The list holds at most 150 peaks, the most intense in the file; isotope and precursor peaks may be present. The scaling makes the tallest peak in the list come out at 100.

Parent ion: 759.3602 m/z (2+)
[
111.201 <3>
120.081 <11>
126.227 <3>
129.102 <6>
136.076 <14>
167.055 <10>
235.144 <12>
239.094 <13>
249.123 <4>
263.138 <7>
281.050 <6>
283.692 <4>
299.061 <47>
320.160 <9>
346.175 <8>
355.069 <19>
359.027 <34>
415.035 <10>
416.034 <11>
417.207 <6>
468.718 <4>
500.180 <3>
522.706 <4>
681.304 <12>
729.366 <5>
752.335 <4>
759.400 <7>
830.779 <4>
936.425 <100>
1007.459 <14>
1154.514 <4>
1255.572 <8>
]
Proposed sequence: YVTFNPSAPGHDGR (prob. 60%)
Measured neutral mass: 1516.706 Da
Explained peaks:
| m/z | ion |
|---|---|
| 120.081 | imm. F |
| 136.076 | imm. Y |
| 235.144 | a2 |
| 263.138 | b2 |
| 346.175 | b3-H2O |
| 1007.459 | y10 |
| 1154.514 | y11 |
| 1255.572 | y12 |

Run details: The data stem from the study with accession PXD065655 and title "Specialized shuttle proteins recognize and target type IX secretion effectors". The sample comes from Flavobacterium johnsoniae. The sample: strain: CJ1827 (streptomycin-resistant derivative of ATCC 17061); material: cell lysate; medium: Casitone Yeast Extract (CYE); extract: anti-GFP co-immunoprecipitation after DSSO cross-linking. enzyme=trypsin. The peptides were measured on Q Exactive Plus. These are deconvoluted peaks, so an ion of higher charge, the precursor included, can appear at its 1+ m/z.